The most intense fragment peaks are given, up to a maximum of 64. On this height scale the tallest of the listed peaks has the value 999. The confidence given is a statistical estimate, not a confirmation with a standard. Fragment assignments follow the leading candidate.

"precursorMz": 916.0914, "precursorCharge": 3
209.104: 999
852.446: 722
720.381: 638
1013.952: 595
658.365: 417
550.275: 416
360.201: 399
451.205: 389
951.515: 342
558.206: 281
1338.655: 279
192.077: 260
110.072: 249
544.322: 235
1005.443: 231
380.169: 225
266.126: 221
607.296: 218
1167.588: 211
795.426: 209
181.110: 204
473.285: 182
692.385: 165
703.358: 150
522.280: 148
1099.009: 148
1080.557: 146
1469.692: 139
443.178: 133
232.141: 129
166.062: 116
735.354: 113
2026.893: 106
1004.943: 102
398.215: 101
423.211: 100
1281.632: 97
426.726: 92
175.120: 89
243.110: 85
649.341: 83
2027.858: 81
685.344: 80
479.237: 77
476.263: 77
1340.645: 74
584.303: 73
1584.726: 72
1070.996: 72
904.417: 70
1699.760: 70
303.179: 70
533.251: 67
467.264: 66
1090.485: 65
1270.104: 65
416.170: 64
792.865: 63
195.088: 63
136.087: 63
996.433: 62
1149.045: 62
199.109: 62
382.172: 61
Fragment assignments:
- 175.120: y1
- 232.141: y2
- 303.179: y3
- 360.201: y4
- 473.285: y5
- 544.322: y6
- 658.365: y7
- 795.426: y8
- 398.215: y8(2+)
- 852.446: y9
- 426.726: y9(2+)
- 951.515: y10
- 476.263: y10(2+)
- 1080.557: y11
- 1167.588: y12
- 584.303: y12(2+)
- 1281.632: y13
- 1338.655: y14
- 1469.692: y15
- 735.354: y15(2+)
- 1584.726: y16
- 792.865: y16(2+)
- 1699.760: y17
- 2026.893: y20
- 1013.952: y20(2+)
- 1099.009: y22(2+)
- 209.104: b2
- 266.126: b3
- 380.169: b4
- 451.205: b5
- 550.275: b6
- 607.296: b7
- 720.381: b8
- 1004.943: y20-H2O(2+)
- 1005.443: y20-NH3(2+)
- 1090.485: y22-NH3(2+)
- 533.251: b6-NH3
- 703.358: b8-NH3
- 181.110: a2
- 423.211: a5
- 522.280: a6
- 692.385: a8
- 195.088: internal-HG
- 199.109: internal-PT
- 243.110: internal-GNA
- 443.178: internal-PTED
- 558.206: internal-PTEDD
- 110.072: imm(H)
Match: AHGNAVGLPTEDDMGNSEVGHNALGAGR (99%)
Mods: none
Chemical formula: C111H176N38O42S
Calculated monoisotopic mass: 2745.2525 Da
Precursor error: -0.0 ppm
Backbone bonds with an ion: 24 of 27
Measured neutral mass: 2745.252 Da
Order not shown by the fragments: A1-H2, P9-E11

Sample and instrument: Digestion was done with trypsin. Acquired with HCD fragmentation.